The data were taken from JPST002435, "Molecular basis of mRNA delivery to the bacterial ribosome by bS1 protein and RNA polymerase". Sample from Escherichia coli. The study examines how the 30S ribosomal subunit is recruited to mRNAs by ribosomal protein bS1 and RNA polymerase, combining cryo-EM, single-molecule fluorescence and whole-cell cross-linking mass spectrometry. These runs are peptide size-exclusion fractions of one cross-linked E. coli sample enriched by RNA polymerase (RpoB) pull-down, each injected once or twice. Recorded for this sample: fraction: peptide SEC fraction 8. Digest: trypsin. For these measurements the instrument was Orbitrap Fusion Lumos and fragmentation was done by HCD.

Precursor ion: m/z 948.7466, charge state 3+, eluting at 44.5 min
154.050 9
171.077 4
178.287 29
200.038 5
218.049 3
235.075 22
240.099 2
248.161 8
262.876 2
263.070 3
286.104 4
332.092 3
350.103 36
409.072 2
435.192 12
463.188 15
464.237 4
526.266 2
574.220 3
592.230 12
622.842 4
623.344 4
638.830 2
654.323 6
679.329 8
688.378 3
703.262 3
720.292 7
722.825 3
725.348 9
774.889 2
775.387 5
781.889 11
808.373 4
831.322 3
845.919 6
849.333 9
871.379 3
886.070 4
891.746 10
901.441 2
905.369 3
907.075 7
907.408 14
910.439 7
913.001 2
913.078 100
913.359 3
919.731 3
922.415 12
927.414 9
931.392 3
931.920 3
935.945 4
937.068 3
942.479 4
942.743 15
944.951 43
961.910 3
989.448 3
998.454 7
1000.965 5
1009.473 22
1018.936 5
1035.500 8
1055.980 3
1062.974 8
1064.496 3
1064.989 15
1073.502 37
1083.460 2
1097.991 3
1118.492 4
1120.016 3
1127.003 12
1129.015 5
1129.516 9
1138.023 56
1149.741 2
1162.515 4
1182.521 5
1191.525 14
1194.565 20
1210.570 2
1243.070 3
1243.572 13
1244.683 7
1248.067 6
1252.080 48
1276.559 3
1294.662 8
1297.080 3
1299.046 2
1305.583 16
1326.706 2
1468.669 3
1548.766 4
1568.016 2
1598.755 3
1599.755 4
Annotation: 248.161 -> y2 +TK, 464.237 -> y4 +SE, 679.329 -> y6 +TN, 808.373 -> y7 +E, 922.415 -> y8 +N, 1035.500 -> y9 +L, 725.348 -> y12++ +REE, 781.889 -> y13++ +L, 845.919 -> y14++ +Q, 910.439 -> y15++ +E, 919.731 -> y22+++, 905.369 -> b14++, 961.910 -> b15++ +L, 1018.936 -> b16++ +N, 1083.460 -> b17++ +E, 1299.046 -> b21++, 1276.559 -> y11-NH3, 901.441 -> y15-H2O++, 942.743 -> prec-H2O+++
Putative peptide: SM(diox)DLEQEC(cam)EQLREELNETNSETK
Confidence: 0.30
Could also be: something unlisted (confidence 0.70)